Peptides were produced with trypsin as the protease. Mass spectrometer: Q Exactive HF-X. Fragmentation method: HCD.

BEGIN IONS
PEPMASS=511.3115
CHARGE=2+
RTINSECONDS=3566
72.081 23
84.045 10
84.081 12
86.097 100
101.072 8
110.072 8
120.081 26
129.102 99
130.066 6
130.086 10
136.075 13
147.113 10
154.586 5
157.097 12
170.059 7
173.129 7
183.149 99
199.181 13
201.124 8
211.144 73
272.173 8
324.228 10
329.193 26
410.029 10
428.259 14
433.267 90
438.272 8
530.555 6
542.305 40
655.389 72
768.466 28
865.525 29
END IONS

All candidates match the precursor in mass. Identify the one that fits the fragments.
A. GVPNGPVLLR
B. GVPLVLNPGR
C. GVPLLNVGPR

C: GVPLLNVGPR. Matched b and y ions by option: 4 for A, 6 for B and 9 for C.

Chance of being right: 0.99
Peak assignments: 86.097 [imm. L/I]; 183.149 [internal PL-28]; 129.102 [a2]; 433.267 [y8(2+)]; 211.144 [internal PL]; 655.389 [y6]; 542.305 [y5]; 865.525 [y8]; 768.466 [y7]; 329.193 [y3]; 72.081 [imm. V]; 428.259 [y4]; 157.097 [b2]; 324.228 [internal PLL]; 438.272 [internal PLLN]; 272.173 [y2]